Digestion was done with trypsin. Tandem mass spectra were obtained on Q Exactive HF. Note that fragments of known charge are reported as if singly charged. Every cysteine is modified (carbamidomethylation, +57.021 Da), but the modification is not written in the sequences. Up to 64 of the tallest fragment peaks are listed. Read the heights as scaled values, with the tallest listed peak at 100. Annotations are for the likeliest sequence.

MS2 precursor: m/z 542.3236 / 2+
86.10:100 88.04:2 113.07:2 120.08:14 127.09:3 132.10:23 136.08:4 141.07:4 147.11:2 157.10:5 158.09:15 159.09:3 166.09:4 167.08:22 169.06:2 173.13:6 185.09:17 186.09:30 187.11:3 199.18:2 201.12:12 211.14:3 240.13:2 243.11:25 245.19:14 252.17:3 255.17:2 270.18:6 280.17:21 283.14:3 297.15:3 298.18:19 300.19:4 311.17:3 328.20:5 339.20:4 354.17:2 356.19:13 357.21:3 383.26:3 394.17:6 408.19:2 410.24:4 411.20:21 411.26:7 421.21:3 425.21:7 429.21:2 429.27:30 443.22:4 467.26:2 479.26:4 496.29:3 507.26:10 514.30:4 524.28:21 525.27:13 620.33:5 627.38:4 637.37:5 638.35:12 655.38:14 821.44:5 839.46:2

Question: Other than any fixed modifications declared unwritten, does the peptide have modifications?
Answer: No modifications to list.

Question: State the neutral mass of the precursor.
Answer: The value is 1082.633 Da, the product of (m/z − 1.00728) and 2.

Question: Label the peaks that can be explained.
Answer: 132.10 is y1 +I, 245.19 is y2 +I, 429.27 is y4 +PS, 186.09 is b2 +NA, 243.11 is b3 +G, 356.19 is b4 +I, 443.22 is b5 +S, 655.38 is b7 +VL, 839.46 is b9 +PS, 411.26 is y4-H2O, 169.06 is b2-NH3, 425.21 is b5-H2O, 524.28 is b6-H2O, 525.27 is b6-NH3, 637.37 is b7-H2O, 638.35 is b7-NH3, 821.44 is b9-H2O, 158.09 is a2, 328.20 is a4, 627.38 is a7, 157.10 is int(PS-CO), 167.08 is int(PS-H2O), 173.13 is int(IS-CO), 185.09 is int(PS), 187.11 is int(SV), 201.12 is int(IS), 211.14 is int(LP), 280.17 is int(LPS-H2O), 298.18 is int(LPS), 300.19 is int(ISV), 86.10 is imm L/I

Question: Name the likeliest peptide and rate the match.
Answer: NAGISVLPSII
Reliability: confident

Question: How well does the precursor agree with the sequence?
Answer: Calc. m/z 542.3241, error -0.8 ppm.